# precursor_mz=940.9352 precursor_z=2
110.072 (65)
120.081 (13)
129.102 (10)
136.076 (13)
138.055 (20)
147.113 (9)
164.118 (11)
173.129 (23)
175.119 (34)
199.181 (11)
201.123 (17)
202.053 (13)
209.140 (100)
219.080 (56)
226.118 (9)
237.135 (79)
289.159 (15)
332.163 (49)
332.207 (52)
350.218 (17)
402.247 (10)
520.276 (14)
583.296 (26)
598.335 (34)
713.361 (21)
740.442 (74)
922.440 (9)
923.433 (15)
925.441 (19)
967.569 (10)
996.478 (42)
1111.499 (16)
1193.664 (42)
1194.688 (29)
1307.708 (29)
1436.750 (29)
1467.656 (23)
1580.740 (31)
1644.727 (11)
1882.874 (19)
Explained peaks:
- 175.12: y1
- 598.34: y4
- 713.36: y5
- 925.44: y7
- 996.48: y8
- 1111.50: y9
- 1644.73: y13
- 237.14: b2
- 350.22: b3
- 1467.66: y12-CH4SO
- 1580.74: y13-CH4SO
- 332.21: b3-H2O
- 209.14: a2
- 173.13: int IS-CO
- 201.12: int IS
- 110.07: imm. H
- 120.08: imm. F
- 136.08: imm. Y
Best candidate: HVISWM[Oxidation]DAPDDLYFR, very strong, 99%
Molecular formula: C86H121N21O25S
Calculated mass: 1879.8563 Da
Precursor mass error: -0.3 ppm
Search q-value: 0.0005
Order taken from the database: H1-V2, S4-M6, P9-D10, L12-F14

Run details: The study's record names Spodoptera frugiperda and Trichoplusia ni. Recorded for this sample: strain: Sf21; material: cells; extract: tryptic peptides, high pH reversed-phase prefractionated; method: MaxQuant Andromeda peak list, HCD FTMS. Digestion enzyme: trypsin. Where isotope peaks gave a fragment's charge, it was converted to its singly charged m/z.